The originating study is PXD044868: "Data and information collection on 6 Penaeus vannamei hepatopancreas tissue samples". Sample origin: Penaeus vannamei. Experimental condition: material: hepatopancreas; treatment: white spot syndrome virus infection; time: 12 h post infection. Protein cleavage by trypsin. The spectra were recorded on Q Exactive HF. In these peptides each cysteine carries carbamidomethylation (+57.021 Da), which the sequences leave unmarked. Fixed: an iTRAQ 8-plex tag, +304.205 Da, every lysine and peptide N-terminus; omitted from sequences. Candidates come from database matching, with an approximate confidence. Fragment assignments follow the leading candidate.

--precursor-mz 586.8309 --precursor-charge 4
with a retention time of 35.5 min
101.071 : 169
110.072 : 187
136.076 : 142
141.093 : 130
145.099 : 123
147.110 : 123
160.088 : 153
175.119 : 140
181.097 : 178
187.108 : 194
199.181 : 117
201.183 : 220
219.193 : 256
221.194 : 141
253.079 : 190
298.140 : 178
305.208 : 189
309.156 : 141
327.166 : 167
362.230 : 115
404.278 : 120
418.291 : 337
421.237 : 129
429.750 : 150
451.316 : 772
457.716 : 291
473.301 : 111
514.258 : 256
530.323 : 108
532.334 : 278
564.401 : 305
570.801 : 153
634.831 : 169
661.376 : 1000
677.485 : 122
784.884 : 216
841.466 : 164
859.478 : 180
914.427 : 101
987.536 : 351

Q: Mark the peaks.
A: 451.316 y1; 564.401 y2; 677.485 y3; 914.427 b5; 457.716 b5^2+; 514.258 b6^2+; 570.801 b7^2+; 634.831 b8^2+; 784.884 b11^2+; 530.323 y7-NH3^2+; 101.071 imm. Q; 110.072 imm. H

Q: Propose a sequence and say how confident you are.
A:
1) NDENHIIQQDGVLIK - 99%

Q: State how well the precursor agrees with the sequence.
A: The expected m/z is 586.8325, making the error -2.7 ppm.

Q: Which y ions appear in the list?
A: y1, y2 and y3.

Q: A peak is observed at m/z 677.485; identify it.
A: For m/z 677.485, the assignment is y3: the last 3 residues (LIK), charge 1+.

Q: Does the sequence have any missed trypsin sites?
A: None.